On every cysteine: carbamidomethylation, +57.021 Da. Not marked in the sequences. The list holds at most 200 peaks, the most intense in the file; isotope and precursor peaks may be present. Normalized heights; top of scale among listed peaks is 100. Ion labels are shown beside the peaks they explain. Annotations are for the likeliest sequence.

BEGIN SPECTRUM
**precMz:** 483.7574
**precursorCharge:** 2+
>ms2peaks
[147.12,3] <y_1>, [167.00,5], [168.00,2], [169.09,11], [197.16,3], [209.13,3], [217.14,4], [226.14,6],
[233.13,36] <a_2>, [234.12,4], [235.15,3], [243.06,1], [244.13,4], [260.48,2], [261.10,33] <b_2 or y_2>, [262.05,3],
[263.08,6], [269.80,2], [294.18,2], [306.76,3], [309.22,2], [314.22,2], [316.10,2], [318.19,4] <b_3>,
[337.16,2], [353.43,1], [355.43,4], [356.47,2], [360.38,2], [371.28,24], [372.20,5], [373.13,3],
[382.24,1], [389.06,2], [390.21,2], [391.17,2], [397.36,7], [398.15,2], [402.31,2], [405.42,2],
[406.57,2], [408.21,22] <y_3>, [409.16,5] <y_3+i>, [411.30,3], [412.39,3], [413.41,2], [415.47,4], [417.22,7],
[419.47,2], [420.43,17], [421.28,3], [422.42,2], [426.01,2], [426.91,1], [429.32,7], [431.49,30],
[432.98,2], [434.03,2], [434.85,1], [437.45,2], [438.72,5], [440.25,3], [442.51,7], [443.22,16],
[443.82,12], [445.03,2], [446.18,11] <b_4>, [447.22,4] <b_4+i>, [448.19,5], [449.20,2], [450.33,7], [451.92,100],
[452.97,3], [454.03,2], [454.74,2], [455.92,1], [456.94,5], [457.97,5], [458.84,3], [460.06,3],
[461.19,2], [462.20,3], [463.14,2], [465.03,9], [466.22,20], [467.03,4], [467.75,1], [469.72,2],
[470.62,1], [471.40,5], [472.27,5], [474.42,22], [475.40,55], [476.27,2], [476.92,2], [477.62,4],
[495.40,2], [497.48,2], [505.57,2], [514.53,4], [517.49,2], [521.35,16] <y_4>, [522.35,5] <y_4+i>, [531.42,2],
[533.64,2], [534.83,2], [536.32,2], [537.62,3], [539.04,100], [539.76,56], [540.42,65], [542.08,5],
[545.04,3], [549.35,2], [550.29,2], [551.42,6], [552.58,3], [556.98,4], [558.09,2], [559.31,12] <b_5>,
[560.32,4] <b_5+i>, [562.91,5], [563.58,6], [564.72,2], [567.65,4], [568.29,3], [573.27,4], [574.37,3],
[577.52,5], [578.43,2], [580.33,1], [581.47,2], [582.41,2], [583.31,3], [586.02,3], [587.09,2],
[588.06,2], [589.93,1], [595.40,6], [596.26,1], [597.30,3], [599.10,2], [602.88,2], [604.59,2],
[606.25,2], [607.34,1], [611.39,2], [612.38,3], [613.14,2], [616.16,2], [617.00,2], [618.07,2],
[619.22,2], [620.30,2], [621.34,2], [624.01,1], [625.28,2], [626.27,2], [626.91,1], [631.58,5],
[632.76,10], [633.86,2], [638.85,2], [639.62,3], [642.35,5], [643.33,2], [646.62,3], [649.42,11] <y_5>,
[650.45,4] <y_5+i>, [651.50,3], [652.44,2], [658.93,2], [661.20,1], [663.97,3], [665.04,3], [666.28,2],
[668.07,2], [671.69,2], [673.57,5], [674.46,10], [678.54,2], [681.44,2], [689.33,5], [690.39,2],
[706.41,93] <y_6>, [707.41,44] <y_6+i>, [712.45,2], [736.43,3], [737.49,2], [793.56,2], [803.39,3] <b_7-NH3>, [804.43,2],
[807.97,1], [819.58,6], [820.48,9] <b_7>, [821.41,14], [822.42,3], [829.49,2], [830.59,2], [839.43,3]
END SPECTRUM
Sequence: M[Oxidation]LGQLFNK [firm, 99%]
Error: -0.2 ppm | Explained intensity: 24% | Backbone bonds with an ion: 5 of 7 | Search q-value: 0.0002 | From protein: ATP citrate synthase (CHLRE_02g088600v5, A0A2K3E135) | Taxon: Chlamydomonas reinhardtii | Precursor neutral mass: 965.500 Da | Stretches of unproven order: M1-L2, F6-N7

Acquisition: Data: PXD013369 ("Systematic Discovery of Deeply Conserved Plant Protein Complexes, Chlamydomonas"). Species: Chlamydomonas reinhardtii. Experimental condition: run type: fraction series; strain: UTEX 2337 (cell wall-less); material: whole cells; extract: nuclear extract (CelLytic PN kit); method: size exclusion fractionation (BioSep-SEC-s4000), Orbitrap Fusion; fraction: 27. Proteins were digested with trypsin. Fragment m/z values are accurate only to about 0.5.